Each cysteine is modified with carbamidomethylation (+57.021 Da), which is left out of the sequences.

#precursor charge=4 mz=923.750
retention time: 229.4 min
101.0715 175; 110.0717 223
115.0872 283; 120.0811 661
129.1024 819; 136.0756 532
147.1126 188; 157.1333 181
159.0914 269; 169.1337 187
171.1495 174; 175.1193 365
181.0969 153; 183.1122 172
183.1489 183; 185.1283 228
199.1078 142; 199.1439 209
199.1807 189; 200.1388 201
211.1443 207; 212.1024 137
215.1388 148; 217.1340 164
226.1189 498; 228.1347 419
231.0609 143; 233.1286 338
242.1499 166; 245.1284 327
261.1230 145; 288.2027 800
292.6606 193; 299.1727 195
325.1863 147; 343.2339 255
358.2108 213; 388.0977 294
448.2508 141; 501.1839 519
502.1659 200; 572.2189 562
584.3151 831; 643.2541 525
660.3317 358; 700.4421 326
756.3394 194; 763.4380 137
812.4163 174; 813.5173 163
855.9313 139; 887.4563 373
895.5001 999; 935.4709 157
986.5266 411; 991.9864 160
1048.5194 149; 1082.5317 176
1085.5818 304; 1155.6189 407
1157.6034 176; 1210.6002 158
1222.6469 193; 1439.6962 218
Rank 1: KLTPFIIQENLNLALNSASAIGCHVVNIGAEDLR at M+1
Match confidence: 75%
Alternative assignments: KLTPFIIQENLN[Deamidated]LALNSASAIGCHVVNIGAEDLR (prob. 5%)
The extra dalton could be deamidation or an isotope peak.
Neutral mass: 3690.971 Da (M+1 peak)
Peak identities, taking the likeliest candidate:
mz,ion
101.0715,imm Q
110.0717,imm H
120.0811,imm F
175.1193,y1
242.1499,int AIG
288.2027,y2
299.1727,int NLA
343.2339,b3
358.2108,int PFI
584.3151,b10-NH3^2
660.3317,y6
700.4421,b6
812.4163,y15^2
813.5173,b7
855.9313,y16^2
887.4563,y8
986.5266,y9
991.9864,y19^2
1048.5194,y20^2
1085.5818,y10
1222.6469,y11
1439.6962,y13

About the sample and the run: The biological source of the sample is Homo sapiens. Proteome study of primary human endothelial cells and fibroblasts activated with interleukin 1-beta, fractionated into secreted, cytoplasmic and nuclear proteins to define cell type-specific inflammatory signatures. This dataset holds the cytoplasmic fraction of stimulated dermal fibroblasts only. Experimental condition: material: primary fibroblasts; treatment: interleukin 1-beta; extract: cytoplasmic fraction; method: Q Exactive, data-dependent, label-free. The proteins had been digested by trypsin. Fragmentation was carried out by HCD.